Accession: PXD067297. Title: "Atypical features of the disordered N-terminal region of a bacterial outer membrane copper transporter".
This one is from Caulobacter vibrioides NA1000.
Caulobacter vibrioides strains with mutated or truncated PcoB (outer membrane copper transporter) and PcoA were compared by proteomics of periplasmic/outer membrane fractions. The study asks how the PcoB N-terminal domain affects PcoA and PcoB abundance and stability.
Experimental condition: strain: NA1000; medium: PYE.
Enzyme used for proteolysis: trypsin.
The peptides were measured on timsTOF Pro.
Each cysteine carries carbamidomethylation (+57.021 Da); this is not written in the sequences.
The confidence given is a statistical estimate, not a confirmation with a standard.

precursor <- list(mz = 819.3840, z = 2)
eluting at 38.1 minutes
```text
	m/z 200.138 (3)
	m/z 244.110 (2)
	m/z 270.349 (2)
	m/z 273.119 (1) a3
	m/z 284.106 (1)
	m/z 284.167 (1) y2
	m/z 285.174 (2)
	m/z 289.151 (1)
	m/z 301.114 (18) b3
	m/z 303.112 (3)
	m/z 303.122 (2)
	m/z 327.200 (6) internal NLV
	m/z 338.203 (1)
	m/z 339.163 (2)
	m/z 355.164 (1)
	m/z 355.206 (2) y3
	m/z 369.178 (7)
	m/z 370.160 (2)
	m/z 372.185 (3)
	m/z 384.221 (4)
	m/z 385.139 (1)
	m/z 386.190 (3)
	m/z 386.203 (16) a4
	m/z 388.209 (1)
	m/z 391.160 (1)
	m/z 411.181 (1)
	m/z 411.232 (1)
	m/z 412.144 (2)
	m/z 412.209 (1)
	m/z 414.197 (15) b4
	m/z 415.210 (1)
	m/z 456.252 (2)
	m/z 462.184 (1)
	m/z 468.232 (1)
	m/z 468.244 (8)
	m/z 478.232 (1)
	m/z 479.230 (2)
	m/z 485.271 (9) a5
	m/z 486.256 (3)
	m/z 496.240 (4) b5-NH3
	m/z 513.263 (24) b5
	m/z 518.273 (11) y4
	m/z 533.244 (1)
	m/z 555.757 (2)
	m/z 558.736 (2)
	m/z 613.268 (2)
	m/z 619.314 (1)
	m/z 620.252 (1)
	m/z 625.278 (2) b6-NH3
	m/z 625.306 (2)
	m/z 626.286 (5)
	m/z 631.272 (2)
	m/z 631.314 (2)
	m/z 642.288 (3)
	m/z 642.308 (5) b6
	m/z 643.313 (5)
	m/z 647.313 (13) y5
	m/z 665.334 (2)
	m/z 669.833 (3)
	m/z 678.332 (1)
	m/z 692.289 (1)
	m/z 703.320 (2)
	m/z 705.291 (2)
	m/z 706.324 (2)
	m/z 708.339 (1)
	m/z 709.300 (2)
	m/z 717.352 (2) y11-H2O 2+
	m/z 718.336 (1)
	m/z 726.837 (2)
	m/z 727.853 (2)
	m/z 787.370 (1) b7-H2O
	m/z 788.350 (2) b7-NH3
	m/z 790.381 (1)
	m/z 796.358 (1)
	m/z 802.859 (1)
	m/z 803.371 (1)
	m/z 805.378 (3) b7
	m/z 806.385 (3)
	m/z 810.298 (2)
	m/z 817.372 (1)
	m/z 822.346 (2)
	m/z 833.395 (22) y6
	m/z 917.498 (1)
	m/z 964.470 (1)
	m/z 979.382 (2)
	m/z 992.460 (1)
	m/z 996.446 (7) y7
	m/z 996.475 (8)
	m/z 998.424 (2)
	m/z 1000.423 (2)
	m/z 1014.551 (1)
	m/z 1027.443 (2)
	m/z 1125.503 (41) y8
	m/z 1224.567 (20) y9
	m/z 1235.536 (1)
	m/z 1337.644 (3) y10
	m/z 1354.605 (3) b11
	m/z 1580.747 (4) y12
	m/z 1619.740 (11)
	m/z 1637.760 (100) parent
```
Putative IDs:
1. GENLVEYWEYAHK: 0.99
Elemental formula: C76H104N18O23 | Error: +0.8 ppm | Matched intensity: 68% | Cleavages seen: 10 of 12 | Protein: Adenosylhomocysteinase (ahcY, Q9ABH0) | Residues: 101-113 | Organism: Caulobacter vibrioides | Order not fixed by the main ion series: E2-N3, H12-K13